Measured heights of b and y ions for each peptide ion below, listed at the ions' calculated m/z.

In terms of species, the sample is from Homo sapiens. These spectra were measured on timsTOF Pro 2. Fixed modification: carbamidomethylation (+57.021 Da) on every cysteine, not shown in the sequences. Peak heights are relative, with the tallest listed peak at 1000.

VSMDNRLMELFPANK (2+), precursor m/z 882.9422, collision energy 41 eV
peak 429.246 I=1000 "y4"
peak 576.314 I=756 "y5"
peak 689.398 I=654 "y6"
peak 816.403 I=622 "b7"
peak 818.441 I=532 "y7"
peak 1076.486 I=179 "b9"
peak 1189.570 I=135 "b10"
peak 1336.639 I=147 "b11"

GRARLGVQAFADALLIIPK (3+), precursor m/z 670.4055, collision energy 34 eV
peak 244.166 I=854 "y2"
peak 357.250 I=639 "y3"
peak 470.334 I=563 "y4"
peak 583.418 I=677 "y5"
peak 696.502 I=462 "y6"
peak 710.442 I=392 "b7"
peak 767.539 I=456 "y7"
peak 838.501 I=696 "b8"
peak 882.566 I=1000 "y8"
peak 953.603 I=405 "y9"
peak 1100.671 I=690 "y10"
peak 1171.708 I=361 "y11"
peak 1299.767 I=462 "y12"
peak 1426.791 I=158 "b14"

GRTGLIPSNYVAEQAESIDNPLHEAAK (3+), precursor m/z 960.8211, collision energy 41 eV
peak 418.230 I=694 "y4"
peak 598.367 I=854 "b6"
peak 615.336 I=758 "b12^2"
peak 743.886 I=834 "b14^2"
peak 843.926 I=548 "b16^2"
peak 861.918 I=1000 "y16^2"
peak 943.984 I=605 "b18^2"
peak 994.495 I=503 "y9"
peak 1050.006 I=923 "y19^2"
peak 1058.519 I=535 "b20^2"
peak 1059.558 I=395 "b10"
peak 1142.048 I=758 "y21^2"
peak 1163.587 I=599 "b22^2"
peak 1232.117 I=618 "b23^2"
peak 1323.654 I=153 "y12"
peak 1358.706 I=293 "b13"
peak 1394.691 I=172 "y13"
peak 1557.802 I=172 "b15"

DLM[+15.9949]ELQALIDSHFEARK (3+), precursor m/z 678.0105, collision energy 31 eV
peak 374.251 I=143 "y3"
peak 376.154 I=313 "b3"
peak 495.244 I=313 "y8^2"
peak 503.294 I=154 "y4"
peak 505.196 I=220 "b4"
peak 551.786 I=395 "y9^2"
peak 608.328 I=716 "y10^2"
peak 618.280 I=188 "b5"
peak 643.846 I=257 "y11^2"
peak 650.362 I=172 "y5"
peak 707.875 I=628 "y12^2"
peak 746.339 I=180 "b6"
peak 764.418 I=310 "y13^2"
peak 817.376 I=151 "b7"
peak 828.939 I=1000 "y14^2"
peak 865.409 I=212 "b15^2"
peak 874.453 I=196 "y7"
peak 902.457 I=552 "y15^2"
peak 930.460 I=244 "b8"
peak 989.480 I=50 "y8"
peak 1102.564 I=119 "y9"
peak 1215.648 I=154 "y10"
peak 1286.685 I=146 "y11"

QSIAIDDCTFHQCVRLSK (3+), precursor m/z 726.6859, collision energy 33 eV
peak 329.182 I=257 "b3"
peak 381.718 I=691 "y6^2"
peak 400.219 I=628 "b4"
peak 503.330 I=519 "y4"
peak 513.303 I=298 "b5"
peak 514.277 I=550 "y8^2"
peak 587.811 I=801 "y9^2"
peak 602.398 I=482 "y5"
peak 638.335 I=738 "y10^2"
peak 718.350 I=63 "y11^2"
peak 775.864 I=576 "y12^2"
peak 833.377 I=670 "y13^2"
peak 889.919 I=1000 "y14^2"
peak 890.488 I=639 "y7"
peak 925.438 I=932 "y15^2"
peak 981.980 I=817 "y16^2"
peak 1025.496 I=262 "y17^2"
peak 1027.547 I=633 "y8"
peak 1665.747 I=147 "y13"

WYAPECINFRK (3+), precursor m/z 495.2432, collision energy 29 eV
peak 303.214 I=299 "y2"
peak 339.208 I=271 "y5^2"
peak 350.150 I=157 "b2"
peak 419.224 I=304 "y6^2"
peak 421.187 I=140 "b3"
peak 450.282 I=285 "y3"
peak 483.745 I=347 "y7^2"
peak 532.271 I=1000 "y8^2"
peak 564.325 I=404 "y4"
peak 567.790 I=302 "y9^2"
peak 647.282 I=140 "b5"
peak 649.322 I=273 "y10^2"
peak 677.409 I=238 "y5"
peak 837.440 I=290 "y6"
peak 966.483 I=822 "y7"
peak 1063.535 I=261 "y8"

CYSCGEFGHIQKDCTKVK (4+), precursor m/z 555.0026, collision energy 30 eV
peak 324.101 I=230 "b2"
peak 374.276 I=232 "y3"
peak 375.694 I=112 "y6^2"
peak 411.133 I=287 "b3"
peak 439.742 I=264 "y7^2"
peak 475.324 I=264 "y4"
peak 503.771 I=407 "y8^2"
peak 549.692 I=138 "b9^2"
peak 560.313 I=392 "y9^2"
peak 571.164 I=217 "b4"
peak 628.185 I=274 "b5"
peak 628.843 I=397 "y10^2"
peak 635.354 I=541 "y5"
peak 657.353 I=611 "y11^2"
peak 670.263 I=303 "b11^2"
peak 730.888 I=603 "y12^2"
peak 734.311 I=321 "b12^2"
peak 750.381 I=360 "y6"
peak 757.228 I=193 "b6"
peak 795.409 I=240 "y13^2"
peak 823.920 I=1000 "y14^2"
peak 878.476 I=99 "y7"
peak 903.935 I=274 "y15^2"
peak 947.451 I=185 "y16^2"
peak 1006.535 I=321 "y8"
peak 1119.619 I=141 "y9"
peak 1256.678 I=110 "y10"
peak 1313.699 I=60 "y11"

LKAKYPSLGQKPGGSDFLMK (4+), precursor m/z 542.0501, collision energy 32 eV
peak 278.153 I=575 "y2"
peak 313.223 I=794 "b3"
peak 391.237 I=695 "y3"
peak 394.737 I=858 "b7^2"
peak 441.318 I=503 "b4"
peak 538.306 I=851 "y4"
peak 540.281 I=149 "y10^2"
peak 604.382 I=844 "b5"
peak 632.821 I=660 "y12^2"
peak 653.333 I=454 "y5"
peak 732.879 I=1000 "y14^2"
peak 740.365 I=787 "y6"
peak 781.406 I=560 "y15^2"
peak 788.466 I=404 "b7"
peak 797.386 I=447 "y7"
peak 814.444 I=688 "b16^2"
peak 854.408 I=475 "y8"
peak 862.937 I=929 "y16^2"
peak 887.978 I=851 "b17^2"
peak 951.460 I=667 "y9"
peak 958.572 I=496 "b9"
peak 1079.555 I=575 "y10"
peak 1086.631 I=674 "b10"
peak 1264.635 I=546 "y12"